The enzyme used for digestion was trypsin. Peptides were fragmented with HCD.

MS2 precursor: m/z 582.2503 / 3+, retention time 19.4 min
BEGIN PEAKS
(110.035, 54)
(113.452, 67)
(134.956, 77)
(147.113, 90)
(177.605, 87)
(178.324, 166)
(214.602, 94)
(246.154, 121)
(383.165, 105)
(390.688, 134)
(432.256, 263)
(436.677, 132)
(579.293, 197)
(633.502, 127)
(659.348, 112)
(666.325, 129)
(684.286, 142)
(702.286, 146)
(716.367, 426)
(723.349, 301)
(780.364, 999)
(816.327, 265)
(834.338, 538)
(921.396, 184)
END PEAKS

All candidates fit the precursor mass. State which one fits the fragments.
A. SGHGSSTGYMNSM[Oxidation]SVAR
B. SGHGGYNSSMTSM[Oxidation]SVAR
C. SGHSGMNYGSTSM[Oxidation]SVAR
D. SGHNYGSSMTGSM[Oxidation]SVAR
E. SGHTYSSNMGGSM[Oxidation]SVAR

Candidate E: SGHTYSSNMGGSM[Oxidation]SVAR.

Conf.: secure, 99%
Explained peaks:
780.364	y8+
834.338	b8+
716.367	y8-CH4SO+
723.349	y7+
816.327	b8-H2O+
432.256	y4+
579.293	y5+
702.286	b7-H2O+
390.688	y8++
666.325	y6+
246.154	y2+
659.348	y7-CH4SO+
383.165	b4+